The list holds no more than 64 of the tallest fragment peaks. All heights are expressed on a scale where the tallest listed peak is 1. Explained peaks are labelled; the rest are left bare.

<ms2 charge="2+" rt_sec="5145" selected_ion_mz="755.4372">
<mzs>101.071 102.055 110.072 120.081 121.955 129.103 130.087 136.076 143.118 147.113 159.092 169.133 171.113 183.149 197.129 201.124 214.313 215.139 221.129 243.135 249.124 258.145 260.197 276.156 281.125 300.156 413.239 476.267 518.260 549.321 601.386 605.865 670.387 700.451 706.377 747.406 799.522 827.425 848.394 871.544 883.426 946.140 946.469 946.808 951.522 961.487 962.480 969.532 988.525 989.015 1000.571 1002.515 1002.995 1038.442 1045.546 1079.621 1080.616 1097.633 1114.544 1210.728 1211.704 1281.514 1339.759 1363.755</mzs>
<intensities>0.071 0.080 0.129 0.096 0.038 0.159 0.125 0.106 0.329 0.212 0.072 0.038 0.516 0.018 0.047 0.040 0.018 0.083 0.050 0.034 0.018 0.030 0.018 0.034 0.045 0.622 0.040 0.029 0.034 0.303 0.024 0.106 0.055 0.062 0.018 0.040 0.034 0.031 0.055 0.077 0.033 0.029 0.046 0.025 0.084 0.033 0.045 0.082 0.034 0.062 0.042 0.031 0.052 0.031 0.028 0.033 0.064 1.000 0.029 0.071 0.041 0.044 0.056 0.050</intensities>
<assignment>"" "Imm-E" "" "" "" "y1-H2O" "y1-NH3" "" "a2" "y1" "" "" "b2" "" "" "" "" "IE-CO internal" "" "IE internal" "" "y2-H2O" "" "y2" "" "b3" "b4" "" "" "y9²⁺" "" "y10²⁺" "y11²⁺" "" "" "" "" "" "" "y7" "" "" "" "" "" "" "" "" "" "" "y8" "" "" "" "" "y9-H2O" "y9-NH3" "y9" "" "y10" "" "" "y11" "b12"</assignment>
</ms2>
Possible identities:
#1 GIEIPEVRLNLEK (prob. 99%)
Mods: none
Molecular formula: C67H116N18O21
Theoretical neutral mass: 1508.8562 Da
Precursor mass error: +2.4 ppm
Explained intensity: 69%
Backbone bonds with an ion: 7 of 12
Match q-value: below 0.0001
Protein's organism: Mus musculus
Observed mass: 1508.860 Da

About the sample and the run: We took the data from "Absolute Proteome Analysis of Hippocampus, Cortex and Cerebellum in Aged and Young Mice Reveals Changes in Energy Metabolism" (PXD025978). The sample is from Mus musculus. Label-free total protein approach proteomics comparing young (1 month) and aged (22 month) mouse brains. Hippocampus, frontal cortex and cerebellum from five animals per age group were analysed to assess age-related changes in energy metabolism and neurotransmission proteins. Peptides were produced with trypsin as the protease. MS2 spectra: HCD, acquired on Q Exactive HF.